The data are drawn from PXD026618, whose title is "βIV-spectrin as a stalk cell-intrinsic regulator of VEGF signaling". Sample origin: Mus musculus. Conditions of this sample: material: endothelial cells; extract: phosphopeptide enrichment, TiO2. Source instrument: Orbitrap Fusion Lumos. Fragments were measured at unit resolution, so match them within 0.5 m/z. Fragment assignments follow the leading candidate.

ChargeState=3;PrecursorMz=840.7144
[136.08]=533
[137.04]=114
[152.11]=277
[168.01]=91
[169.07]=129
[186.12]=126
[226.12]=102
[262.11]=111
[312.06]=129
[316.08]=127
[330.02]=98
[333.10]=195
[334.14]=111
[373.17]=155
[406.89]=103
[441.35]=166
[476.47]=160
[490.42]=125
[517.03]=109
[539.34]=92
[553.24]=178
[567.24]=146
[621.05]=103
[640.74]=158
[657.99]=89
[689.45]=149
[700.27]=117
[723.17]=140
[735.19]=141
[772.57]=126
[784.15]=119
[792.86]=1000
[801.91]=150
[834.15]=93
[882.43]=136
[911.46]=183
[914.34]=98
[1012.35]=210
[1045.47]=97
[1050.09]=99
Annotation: {"136.08": "immonium Y", "1012.35": "y9", "333.10": "b3", "911.46": "y8", "553.24": "y4", "640.74": "b11²⁺", "373.17": "y3-NH3", "689.45": "b12-H2O²⁺", "723.17": "y6", "169.07": "b2-NH3", "316.08": "b3-NH3", "186.12": "b2", "262.11": "y2", "621.05": "y11²⁺", "168.01": "b2-H2O"}
Best candidate: QGFPDRES(ph)PVSDLTSTGLYQDK, leaning; or QGFPDRESPVS(ph)DLTSTGLYQDK, doubtful
The doubt is over which residue is modified.
Taxon: Mus musculus